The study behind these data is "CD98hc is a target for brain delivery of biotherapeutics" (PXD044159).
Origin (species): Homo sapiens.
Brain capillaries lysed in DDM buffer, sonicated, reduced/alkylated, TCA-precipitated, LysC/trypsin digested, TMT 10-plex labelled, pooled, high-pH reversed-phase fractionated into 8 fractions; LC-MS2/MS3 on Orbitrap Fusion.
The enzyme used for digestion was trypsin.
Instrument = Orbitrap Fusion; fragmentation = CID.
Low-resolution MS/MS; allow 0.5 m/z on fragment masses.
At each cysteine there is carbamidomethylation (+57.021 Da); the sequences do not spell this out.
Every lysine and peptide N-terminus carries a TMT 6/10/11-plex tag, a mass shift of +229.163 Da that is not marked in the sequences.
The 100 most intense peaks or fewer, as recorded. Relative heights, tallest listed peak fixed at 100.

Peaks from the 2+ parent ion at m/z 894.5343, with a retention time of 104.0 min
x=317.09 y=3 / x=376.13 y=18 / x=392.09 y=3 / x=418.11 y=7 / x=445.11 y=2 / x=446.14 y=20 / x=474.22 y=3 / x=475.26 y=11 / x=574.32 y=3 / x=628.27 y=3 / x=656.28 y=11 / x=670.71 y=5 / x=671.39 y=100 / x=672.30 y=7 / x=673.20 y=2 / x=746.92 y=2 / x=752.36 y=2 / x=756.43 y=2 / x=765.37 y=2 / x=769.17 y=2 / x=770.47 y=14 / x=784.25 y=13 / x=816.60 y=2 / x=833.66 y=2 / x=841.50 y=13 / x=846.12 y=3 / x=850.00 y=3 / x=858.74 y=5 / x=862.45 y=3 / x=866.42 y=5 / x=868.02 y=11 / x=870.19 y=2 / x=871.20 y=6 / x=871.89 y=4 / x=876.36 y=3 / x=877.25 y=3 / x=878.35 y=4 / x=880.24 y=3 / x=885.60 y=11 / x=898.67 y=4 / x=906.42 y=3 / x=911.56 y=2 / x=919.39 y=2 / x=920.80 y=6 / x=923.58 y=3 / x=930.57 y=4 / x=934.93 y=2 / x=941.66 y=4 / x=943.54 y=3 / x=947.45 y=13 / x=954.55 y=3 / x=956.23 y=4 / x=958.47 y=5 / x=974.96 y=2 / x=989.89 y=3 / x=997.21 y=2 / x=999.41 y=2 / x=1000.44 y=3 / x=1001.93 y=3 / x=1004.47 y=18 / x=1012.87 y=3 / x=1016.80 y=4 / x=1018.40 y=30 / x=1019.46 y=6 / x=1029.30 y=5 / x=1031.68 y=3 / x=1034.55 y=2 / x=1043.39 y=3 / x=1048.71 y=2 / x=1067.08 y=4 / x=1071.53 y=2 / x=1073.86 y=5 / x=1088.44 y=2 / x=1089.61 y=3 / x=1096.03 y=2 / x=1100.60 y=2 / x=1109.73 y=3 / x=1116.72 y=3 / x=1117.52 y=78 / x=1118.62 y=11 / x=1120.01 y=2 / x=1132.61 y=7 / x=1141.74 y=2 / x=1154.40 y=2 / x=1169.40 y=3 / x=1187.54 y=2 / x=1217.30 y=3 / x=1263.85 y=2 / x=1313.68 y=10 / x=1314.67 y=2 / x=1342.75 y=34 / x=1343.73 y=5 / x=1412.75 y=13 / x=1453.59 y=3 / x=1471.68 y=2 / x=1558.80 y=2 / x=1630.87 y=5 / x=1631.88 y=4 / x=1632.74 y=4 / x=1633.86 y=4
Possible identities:
* SEPIQYAVPVVK - 0.99
Modified residues: only the fixed ones | Chemical formula: C78[13C]8H140N16[15N]2O22 | Mass error: -3.3 ppm | Share of listed intensity explained: 68% | From protein: Unconventional myosin-Ic (MYO1C, O00159) | Position in protein: 916-927 | Species: Homo sapiens | Termini: one end was not made by the enzyme
Peak assignments:
317.09: b1
376.13: y1
418.11: a2
446.14: b2
475.26: y2
574.32: y3
628.27: a4
656.28: b4
671.39: y4
672.30: y4 isotope
752.36: y5-H2O
756.43: a5
770.47: y5
784.25: b5
841.50: y6
885.60: precursor-H2O++
919.39: a6
947.45: b6
1000.44: b7-H2O
1004.47: y7
1018.40: b7
1019.46: b7 isotope
1100.60: b8-NH3
1117.52: b8
1118.62: b8 isotope
1132.61: y8
1313.68: b10
1314.67: b10 isotope
1342.75: y10
1343.73: y10 isotope
1412.75: b11